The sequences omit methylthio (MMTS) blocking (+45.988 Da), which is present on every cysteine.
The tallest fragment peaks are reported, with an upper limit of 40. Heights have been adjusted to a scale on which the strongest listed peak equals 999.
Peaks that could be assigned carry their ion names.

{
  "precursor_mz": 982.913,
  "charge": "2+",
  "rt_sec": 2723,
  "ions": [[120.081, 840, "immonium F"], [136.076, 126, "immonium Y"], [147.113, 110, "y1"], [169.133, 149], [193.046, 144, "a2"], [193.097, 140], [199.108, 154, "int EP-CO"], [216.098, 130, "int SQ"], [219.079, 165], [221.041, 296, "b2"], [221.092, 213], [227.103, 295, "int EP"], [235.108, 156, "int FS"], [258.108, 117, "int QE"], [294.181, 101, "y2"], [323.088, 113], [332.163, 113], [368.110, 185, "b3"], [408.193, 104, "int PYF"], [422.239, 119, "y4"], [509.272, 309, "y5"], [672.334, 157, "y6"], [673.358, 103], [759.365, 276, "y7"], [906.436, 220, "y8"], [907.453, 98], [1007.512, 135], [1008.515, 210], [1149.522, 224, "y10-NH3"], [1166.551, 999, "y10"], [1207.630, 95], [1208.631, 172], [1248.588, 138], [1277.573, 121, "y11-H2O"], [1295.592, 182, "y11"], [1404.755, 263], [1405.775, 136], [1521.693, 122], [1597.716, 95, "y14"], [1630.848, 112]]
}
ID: CAFSSQEPYFSYSGAFK
Posterior probability: 0.99
Matched intensity: 69%; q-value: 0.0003; Taxon: Homo sapiens; Neutral mass: 1963.811 Da; Order not shown by the fragments: C1-A2, S4-Q6, P8-Y9, G14-A15

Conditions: The study's record names Caenorhabditis elegans and Homo sapiens. Conditions of this sample: strain: HEK293; material: cells; genotype: HA::AdipoR2 stable expression; extract: anti-HA immunoprecipitate; method: Q Exactive HF, HCD. The digest was prepared with trypsin. MS/MS fragmentation: HCD.